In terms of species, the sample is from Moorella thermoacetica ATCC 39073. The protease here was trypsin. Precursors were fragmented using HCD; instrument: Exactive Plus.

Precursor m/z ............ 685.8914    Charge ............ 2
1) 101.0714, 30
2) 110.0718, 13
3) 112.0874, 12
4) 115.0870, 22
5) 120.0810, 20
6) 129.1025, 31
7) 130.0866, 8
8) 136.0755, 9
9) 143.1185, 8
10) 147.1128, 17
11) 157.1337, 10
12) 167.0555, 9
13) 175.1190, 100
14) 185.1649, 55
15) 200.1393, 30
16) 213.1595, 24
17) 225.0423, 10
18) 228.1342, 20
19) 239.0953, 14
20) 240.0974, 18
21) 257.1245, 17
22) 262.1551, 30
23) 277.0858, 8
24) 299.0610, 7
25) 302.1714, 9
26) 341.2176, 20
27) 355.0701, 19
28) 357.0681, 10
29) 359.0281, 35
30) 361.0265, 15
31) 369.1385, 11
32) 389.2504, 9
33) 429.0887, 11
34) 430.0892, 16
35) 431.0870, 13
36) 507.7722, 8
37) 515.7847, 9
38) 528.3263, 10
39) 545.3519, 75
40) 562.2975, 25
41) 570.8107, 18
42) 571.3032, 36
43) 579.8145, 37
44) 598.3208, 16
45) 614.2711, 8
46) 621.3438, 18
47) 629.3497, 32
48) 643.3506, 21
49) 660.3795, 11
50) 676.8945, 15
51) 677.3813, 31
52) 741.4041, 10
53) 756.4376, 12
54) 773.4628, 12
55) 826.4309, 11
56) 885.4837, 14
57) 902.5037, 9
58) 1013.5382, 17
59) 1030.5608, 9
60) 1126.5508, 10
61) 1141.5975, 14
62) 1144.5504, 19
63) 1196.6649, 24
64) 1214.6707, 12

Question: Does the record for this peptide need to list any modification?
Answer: Nope.

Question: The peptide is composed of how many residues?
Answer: Number of residues: 11.

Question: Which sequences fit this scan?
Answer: IVQQEIDTIRR
Conf.: very high, 99%
Runners-up: n/a

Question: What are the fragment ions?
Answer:
immonium Q: 101.0714
immonium R-NH3: 112.0874
y1: 175.1190
a2: 185.1649
VQ-CO internal: 200.1393
b2: 213.1595
VQ internal: 228.1342
QQ internal: 257.1245
b3: 341.2176
y8++: 515.7847
y4-NH3: 528.3263
y4: 545.3519
y9-H2O++: 570.8107
y9-NH3++: 571.3032
y9++: 579.8145
b5: 598.3208
y10++: 629.3497
y5-NH3: 643.3506
y5: 660.3795
p-NH3++: 677.3813
y6-NH3: 756.4376
y6: 773.4628
b7: 826.4309
y7-NH3: 885.4837
y7: 902.5037
y8-NH3: 1013.5382
y8: 1030.5608
y9-NH3: 1141.5975
b10: 1196.6649

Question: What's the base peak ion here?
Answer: m/z: 175.1190 | Ion: y1 | Description: the last residue (R), charge 1+

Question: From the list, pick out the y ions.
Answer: y1, y4, y5, y6, y7, y8, y9 and y10.

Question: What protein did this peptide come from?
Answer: Sulfide dehydrogenase (Flavoprotein) subunit SudA (Moth_1517, Q2RIB3), residues 192 to 202; the same sequence is also encoded elsewhere (other genes: 1).